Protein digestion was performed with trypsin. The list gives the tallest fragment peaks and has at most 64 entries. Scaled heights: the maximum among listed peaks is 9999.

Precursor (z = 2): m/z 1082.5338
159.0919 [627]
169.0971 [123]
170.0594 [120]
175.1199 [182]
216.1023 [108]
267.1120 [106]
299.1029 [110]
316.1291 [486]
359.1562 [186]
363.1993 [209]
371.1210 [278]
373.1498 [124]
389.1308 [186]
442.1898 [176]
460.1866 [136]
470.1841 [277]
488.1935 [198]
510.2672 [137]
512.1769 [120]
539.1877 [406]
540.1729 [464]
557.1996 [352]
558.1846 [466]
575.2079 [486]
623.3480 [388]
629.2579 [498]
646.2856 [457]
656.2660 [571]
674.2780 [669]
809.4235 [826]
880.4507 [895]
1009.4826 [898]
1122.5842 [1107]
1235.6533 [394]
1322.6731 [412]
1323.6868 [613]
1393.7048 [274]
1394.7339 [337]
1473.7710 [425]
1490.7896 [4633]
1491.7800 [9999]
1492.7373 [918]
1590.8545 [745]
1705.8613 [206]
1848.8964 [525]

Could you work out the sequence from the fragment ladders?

Charge 2+ and m/z 1082.5338 put the neutral mass of the precursor at 2163.053 Da.

Beginning at water plus a proton (19.018), read the y ions from the C-terminus:
y1 175.1199: +156.1021 = R
y3 363.1993: +188.0794 = a gap that could be G + M, or S + T
y4 510.2672: +147.0679 = F
y5 623.3480: +113.0808 = L/I
y 809.4235: +186.0755 = a gap that could be W, or A + D, or E + G
y 880.4507: +71.0272 = A
y 1009.4826: +129.0319 = E
y 1122.5842: +113.1016 = L/I
y 1235.6533: +113.0691 = L/I
y 1322.6731: +87.0198 = S
y 1393.7048: +71.0317 = A
Delta (MH+ - last y): 770.36 = a gap that this step does not resolve

For the b series, read from the N-terminus and start from a proton (1.007):
b2 316.1291: +315.1218 = a gap that could be E + W
b3 373.1498: +57.0207 = G
b4 460.1866: +87.0368 = S
b5 575.2079: +115.0213 = D
b6 674.2780: +99.0701 = V

Joining the ladders at b 674.2780 and y 1393.7048: 97.08 = P

Putting the steps together: (315.1218 Da)GSDVPASLLEA(186.0755 Da)LF(188.0794 Da)R. This is not a full sequence. Mass does not tell L from I, so L stands for either.

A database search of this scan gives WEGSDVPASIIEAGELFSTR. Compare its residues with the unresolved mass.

Gap 315.1218 -> WE (315.122)
Gap 186.0755 -> GE (186.064)
Gap 188.0794 -> ST (188.080)
The whole peptide comes to 2163.048 Da, against 2163.053 measured.

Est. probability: 0.99
Ions assigned:
ion	m/z
imm(W)	159.0919
internal PA	169.0971
y1	175.1199
b2	316.1291
internal GSDV	359.1562
y3	363.1993
b3	373.1498
internal EGSD	389.1308
b4	460.1866
y4	510.2672
b5-H2O	557.1996
b5	575.2079
y5	623.3480
a6	646.2856
b6-H2O	656.2660
b6	674.2780
y7	809.4235
y8	880.4507
y9	1009.4826
y10	1122.5842
y11	1235.6533
y12	1322.6731
y12 isotope	1323.6868
y13	1393.7048
y14-NH3	1473.7710
y14	1490.7896